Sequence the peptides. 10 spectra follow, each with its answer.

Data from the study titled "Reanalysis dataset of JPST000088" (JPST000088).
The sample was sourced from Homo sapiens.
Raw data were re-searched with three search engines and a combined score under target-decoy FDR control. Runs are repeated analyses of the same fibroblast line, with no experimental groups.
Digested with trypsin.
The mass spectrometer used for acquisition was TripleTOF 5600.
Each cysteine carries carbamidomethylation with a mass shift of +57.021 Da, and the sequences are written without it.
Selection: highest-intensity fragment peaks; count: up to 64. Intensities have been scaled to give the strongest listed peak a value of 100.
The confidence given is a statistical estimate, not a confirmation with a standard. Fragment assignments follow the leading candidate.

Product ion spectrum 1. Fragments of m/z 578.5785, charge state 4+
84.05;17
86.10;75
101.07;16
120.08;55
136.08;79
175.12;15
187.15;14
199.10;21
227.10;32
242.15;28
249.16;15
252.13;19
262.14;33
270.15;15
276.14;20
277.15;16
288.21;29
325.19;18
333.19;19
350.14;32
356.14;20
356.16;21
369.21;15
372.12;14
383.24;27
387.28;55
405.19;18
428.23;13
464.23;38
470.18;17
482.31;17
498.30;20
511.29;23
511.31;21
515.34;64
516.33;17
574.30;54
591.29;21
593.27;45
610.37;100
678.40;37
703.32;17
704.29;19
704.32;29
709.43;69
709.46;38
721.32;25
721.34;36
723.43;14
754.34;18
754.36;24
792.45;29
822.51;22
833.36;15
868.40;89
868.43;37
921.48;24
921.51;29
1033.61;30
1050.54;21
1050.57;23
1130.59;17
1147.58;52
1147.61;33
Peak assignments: 175.12 -> y1 | 288.21 -> y2 | 387.28 -> y3 | 515.34 -> y4 | 678.40 -> y5 | 792.45 -> y6 | 921.48 -> y7 | 1050.54 -> y8 | 1147.58 -> y9 | 574.30 -> y9++ | 369.21 -> b4 | 482.31 -> b5 | 610.37 -> b6 | 709.43 -> b7 | 822.51 -> b8 | 498.30 -> y4-NH3 | 1033.61 -> b10-H2O | 270.15 -> internal PAT | 383.24 -> internal PATL | 511.29 -> internal PATLQ | 84.05 -> imm. E-H2O | 86.10 -> imm. L/I | 101.07 -> imm. Q | 136.08 -> imm. Y
Peptide call: VPATLQVLQTLPEENYQVLR (fairly high)
Monoisotopic mass: 2310.2583 Da | Mass error: +11.5 ppm | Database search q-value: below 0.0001 | Protein: Rho GTPase-activating protein 1 (ARHGAP1, Q07960) | Taxon: Homo sapiens | Precursor neutral mass: 2310.285 Da

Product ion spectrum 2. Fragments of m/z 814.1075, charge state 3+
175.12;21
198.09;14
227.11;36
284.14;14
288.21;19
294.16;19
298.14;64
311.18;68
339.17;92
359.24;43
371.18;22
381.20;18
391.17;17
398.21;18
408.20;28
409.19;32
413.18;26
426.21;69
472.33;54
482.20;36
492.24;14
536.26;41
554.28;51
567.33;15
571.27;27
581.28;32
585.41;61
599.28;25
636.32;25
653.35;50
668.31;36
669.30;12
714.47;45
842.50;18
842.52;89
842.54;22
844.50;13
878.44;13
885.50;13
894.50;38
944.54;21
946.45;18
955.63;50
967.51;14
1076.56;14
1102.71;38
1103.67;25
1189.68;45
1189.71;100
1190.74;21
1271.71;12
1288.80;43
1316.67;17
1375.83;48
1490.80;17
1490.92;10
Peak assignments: 175.12 -> y1 | 359.24 -> y3 | 472.33 -> y4 | 585.41 -> y5 | 842.52 -> y7 | 1189.68 -> y10 | 1288.80 -> y11 | 1375.83 -> y12 | 1490.80 -> y13 | 894.50 -> y16++ | 339.17 -> b3 | 885.50 -> y16-H2O++ | 408.20 -> b4-H2O | 536.26 -> b5-H2O | 636.32 -> b6-NH3 | 198.09 -> a2 | 311.18 -> a3 | 298.14 -> internal PEA
Peptide call: (pyro)-QNLSQVPEADSVSFLQELLALR (fairly high)
Monoisotopic mass: 2439.2646 Da | Mass error: +14.8 ppm | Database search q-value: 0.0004 | Protein: E3 ubiquitin-protein ligase TRIM47 (TRIM47, Q96LD4) | Taxon: Homo sapiens | Precursor neutral mass: 2439.301 Da

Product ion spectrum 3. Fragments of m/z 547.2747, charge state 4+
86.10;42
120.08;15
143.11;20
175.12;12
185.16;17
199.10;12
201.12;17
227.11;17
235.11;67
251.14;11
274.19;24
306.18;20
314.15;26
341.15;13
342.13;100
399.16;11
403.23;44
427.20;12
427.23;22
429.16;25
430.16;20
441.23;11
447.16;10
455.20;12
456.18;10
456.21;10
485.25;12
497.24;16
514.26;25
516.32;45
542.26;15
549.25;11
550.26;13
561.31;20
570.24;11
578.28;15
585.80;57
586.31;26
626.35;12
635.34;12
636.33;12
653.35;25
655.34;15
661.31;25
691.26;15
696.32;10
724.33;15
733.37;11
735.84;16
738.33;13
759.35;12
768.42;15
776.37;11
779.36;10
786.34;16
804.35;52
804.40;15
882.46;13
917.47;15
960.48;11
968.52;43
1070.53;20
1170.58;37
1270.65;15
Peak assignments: 175.12 -> y1 | 274.19 -> y2 | 403.23 -> y3 | 516.32 -> y4 | 441.23 -> y7++ | 1170.58 -> y10 | 585.80 -> y10++ | 691.26 -> b6 | 804.35 -> b7 | 786.34 -> b7-H2O | 235.11 -> a2 | 342.13 -> internal PED | 429.16 -> internal SPED | 86.10 -> imm. L/I | 120.08 -> imm. F
Peptide call: DFSPEDIIVTTSNNHIEVR (fairly high)
Monoisotopic mass: 2185.0651 Da | Mass error: +2.1 ppm | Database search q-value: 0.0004 | Protein: Heat shock protein beta-7 (HSPB7, Q9UBY9) | Taxon: Homo sapiens | Precursor neutral mass: 2185.070 Da

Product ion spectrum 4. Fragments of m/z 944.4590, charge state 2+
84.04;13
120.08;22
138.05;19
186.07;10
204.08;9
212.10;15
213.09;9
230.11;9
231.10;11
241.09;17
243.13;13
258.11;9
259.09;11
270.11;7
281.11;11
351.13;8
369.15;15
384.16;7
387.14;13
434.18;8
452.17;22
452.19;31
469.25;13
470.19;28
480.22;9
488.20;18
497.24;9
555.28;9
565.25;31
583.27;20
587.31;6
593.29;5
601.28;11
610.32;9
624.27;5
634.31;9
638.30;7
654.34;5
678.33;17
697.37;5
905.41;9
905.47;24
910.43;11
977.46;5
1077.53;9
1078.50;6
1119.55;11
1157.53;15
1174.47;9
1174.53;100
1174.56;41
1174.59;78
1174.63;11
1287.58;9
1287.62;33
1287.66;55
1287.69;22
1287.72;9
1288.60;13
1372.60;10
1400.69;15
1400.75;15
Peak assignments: 565.25 -> y4 | 678.33 -> y5 | 905.47 -> y7 | 1174.56 -> y10 | 1287.62 -> y11 | 1400.75 -> y12 | 259.09 -> b2 | 488.20 -> b4 | 601.28 -> b5 | 1157.53 -> y10-NH3 | 241.09 -> b2-H2O | 369.15 -> b3-H2O | 470.19 -> b4-H2O | 583.27 -> b5-H2O | 231.10 -> a2 | 270.11 -> internal PGD | 497.24 -> internal PGDNL | 610.32 -> internal PGDNLI | 84.04 -> imm. E-H2O
Peptide call: EEQTILPGDNLITECR (fairly high)
Monoisotopic mass: 1886.9044 Da | Mass error: -0.5 ppm | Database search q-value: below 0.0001 | Protein: DBH-like monooxygenase protein 1 (MOXD1, Q6UVY6) | Taxon: Homo sapiens | Precursor neutral mass: 1886.903 Da

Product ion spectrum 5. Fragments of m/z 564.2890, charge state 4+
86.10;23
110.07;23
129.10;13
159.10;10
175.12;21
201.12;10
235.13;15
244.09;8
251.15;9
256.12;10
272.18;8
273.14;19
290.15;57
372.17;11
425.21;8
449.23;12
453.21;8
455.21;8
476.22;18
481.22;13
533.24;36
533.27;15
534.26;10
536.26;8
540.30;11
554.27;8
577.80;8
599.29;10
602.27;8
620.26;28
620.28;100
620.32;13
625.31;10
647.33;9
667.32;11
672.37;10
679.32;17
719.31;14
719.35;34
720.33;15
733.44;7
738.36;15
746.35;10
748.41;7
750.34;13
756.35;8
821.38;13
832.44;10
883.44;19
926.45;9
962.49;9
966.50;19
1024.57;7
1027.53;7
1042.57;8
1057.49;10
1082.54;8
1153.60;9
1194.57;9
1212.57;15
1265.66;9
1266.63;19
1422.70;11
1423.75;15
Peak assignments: 175.12 -> y1 | 290.15 -> y2 | 476.22 -> y4 | 533.24 -> y5 | 620.26 -> y6 | 719.35 -> y7 | 1042.57 -> y10 | 599.29 -> b6 | 746.35 -> b7 | 883.44 -> b8 | 1212.57 -> b11 | 1422.70 -> b13 | 602.27 -> y6-H2O | 1024.57 -> y10-H2O | 962.49 -> b9-H2O | 1194.57 -> b11-H2O | 86.10 -> imm. L/I | 110.07 -> imm. H | 159.10 -> imm. W
Peptide call: GVNWAAFHPTMPLIVSGADDR (fairly high)
Monoisotopic mass: 2253.1001 Da | Mass error: +11.9 ppm | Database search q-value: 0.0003 | Protein: Coatomer subunit alpha (COPA, P53621) | Taxon: Homo sapiens | Precursor neutral mass: 2253.127 Da

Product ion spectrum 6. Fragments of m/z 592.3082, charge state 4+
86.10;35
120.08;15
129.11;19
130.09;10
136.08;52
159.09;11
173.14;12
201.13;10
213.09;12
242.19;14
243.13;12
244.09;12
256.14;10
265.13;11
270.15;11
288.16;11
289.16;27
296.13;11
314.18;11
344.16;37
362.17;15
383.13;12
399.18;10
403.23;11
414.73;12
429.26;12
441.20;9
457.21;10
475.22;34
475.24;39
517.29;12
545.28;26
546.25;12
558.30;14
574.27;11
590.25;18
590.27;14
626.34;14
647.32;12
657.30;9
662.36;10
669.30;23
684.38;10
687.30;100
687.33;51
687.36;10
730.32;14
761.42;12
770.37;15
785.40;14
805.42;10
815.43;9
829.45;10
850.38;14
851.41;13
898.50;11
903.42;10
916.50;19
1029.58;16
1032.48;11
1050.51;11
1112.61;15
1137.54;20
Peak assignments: 289.16 -> y3 | 475.22 -> y5 | 590.25 -> y6 | 687.30 -> y7 | 344.16 -> y7++ | 850.38 -> y8 | 1050.51 -> y10 | 1137.54 -> y11 | 242.19 -> b2 | 815.43 -> b7 | 1029.58 -> b9 | 457.21 -> y5-H2O | 669.30 -> y7-H2O | 1032.48 -> y10-H2O | 1112.61 -> b10-H2O | 244.09 -> internal GEG | 270.15 -> internal TVS-H2O | 288.16 -> internal TVS | 362.17 -> internal TPY | 86.10 -> imm. L/I | 136.08 -> imm. Y
Peptide call: LKPDTPYTITVSSLYPDGEGGR (fairly high)
Monoisotopic mass: 2365.1802 Da | Mass error: +9.9 ppm | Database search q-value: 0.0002 | Protein: Collagen alpha-1(XII) chain (COL12A1, Q99715) | Taxon: Homo sapiens | Precursor neutral mass: 2365.204 Da

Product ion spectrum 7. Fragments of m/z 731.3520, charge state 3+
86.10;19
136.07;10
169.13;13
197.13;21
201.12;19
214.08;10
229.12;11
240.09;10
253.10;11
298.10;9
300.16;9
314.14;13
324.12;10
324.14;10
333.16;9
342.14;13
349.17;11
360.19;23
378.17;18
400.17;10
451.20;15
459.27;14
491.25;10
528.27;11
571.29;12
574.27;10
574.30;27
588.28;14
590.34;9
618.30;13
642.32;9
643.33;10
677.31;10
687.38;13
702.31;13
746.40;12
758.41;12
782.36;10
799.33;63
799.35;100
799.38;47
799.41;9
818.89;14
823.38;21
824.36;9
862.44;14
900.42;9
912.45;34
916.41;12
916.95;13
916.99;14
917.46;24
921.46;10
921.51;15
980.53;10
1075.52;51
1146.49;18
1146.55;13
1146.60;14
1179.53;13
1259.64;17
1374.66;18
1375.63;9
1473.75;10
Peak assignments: 451.20 -> y4 | 702.31 -> y6 | 799.35 -> y7 | 912.45 -> y8 | 1075.52 -> y9 | 1146.55 -> y10 | 1259.64 -> y11 | 1374.66 -> y12 | 1473.75 -> y13 | 818.89 -> y14++ | 916.95 -> y16++ | 214.08 -> b3-H2O | 342.14 -> b5-H2O | 862.44 -> b17-H2O++ | 300.16 -> internal DLA | 378.17 -> internal YVD | 459.27 -> internal PVYV | 574.30 -> internal PVYVD | 687.38 -> internal PVYVDL | 86.10 -> imm. L/I | 136.07 -> imm. Y
Peptide call: GSSGAPVYVDLAYIPNHCSGK (fairly high)
Monoisotopic mass: 2191.0368 Da | Mass error: -1.2 ppm | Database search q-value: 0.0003 | Protein: Microtubule-associated protein 1A (MAP1A, P78559) | Taxon: Homo sapiens | Precursor neutral mass: 2191.034 Da

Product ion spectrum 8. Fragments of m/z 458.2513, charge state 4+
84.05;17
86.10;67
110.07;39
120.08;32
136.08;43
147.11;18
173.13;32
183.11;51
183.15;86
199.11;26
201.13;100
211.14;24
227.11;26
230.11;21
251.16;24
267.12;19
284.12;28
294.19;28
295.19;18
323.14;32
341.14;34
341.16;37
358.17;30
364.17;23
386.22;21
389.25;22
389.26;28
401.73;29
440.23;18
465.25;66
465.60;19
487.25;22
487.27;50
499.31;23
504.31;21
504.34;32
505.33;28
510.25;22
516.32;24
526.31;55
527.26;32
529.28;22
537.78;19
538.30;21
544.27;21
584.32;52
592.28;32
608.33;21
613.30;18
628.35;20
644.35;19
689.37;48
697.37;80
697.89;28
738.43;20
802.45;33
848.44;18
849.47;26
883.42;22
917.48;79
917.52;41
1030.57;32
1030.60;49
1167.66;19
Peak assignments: 147.11 -> y1 | 504.31 -> y4 | 848.44 -> y8 | 537.78 -> y10++ | 230.11 -> b2 | 358.17 -> b3 | 544.27 -> b5 | 341.14 -> b3-NH3 | 738.43 -> b7-H2O | 86.10 -> imm. L/I | 120.08 -> imm. F
Peptide call: QTQVSVLPEGGETPLFK (fairly high)
Monoisotopic mass: 1828.9571 Da | Mass error: +10.4 ppm | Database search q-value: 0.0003 | Precursor neutral mass: 1828.976 Da

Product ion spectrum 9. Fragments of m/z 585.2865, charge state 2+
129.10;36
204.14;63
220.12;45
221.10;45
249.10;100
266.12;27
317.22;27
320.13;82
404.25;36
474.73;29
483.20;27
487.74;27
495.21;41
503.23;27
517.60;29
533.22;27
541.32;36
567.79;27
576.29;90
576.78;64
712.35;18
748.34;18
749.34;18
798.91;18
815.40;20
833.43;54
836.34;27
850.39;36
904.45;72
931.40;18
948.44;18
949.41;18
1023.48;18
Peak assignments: 204.14 -> y2 | 317.22 -> y3 | 404.25 -> y4 | 541.32 -> y5 | 833.43 -> y7 | 904.45 -> y8 | 266.12 -> b2 | 1023.48 -> b9 | 129.10 -> y1-H2O | 815.40 -> y7-H2O | 249.10 -> b2-NH3 | 320.13 -> b3-NH3 | 483.20 -> b4-NH3 | 836.34 -> b7-NH3 | 948.44 -> b8-H2O | 949.41 -> b8-NH3 | 474.73 -> b8-H2O++ | 503.23 -> b9-H2O++ | 576.29 -> precursor-H2O++ | 576.78 -> precursor-NH3++
Peptide call: QHAYEHSLGK (high)
Monoisotopic mass: 1168.5625 Da | Mass error: -3.5 ppm | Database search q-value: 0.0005 | Protein: Perilipin-3 (PLIN3, O60664) | Taxon: Homo sapiens | Precursor neutral mass: 1168.558 Da

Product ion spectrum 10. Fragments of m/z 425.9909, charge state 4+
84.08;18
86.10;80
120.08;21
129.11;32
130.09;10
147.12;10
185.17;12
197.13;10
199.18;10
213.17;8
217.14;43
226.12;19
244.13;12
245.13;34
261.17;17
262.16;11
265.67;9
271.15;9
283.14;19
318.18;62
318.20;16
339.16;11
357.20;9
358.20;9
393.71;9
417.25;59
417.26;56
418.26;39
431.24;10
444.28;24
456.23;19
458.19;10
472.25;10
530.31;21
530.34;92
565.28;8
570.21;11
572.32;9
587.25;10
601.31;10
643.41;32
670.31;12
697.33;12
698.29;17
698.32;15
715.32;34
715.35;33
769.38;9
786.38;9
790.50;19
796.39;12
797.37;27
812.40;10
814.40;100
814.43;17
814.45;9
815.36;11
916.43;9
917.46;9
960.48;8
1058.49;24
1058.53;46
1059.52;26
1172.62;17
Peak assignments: 417.25 -> y4 | 265.67 -> y5++ | 643.41 -> y6 | 715.32 -> b6 | 814.40 -> b7 | 456.23 -> b8++ | 1058.53 -> b9 | 244.13 -> y2-NH3 | 698.29 -> b6-NH3 | 796.39 -> b7-H2O | 797.37 -> b7-NH3 | 458.19 -> internal DENV
Peptide call: VKEDENVPFLLVGNK (fairly high)
Monoisotopic mass: 1699.9145 Da | Mass error: +11.7 ppm | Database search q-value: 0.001 | Protein: Ras-related protein Ral-A (RALA, P11233) | Taxon: Homo sapiens | Precursor neutral mass: 1699.934 Da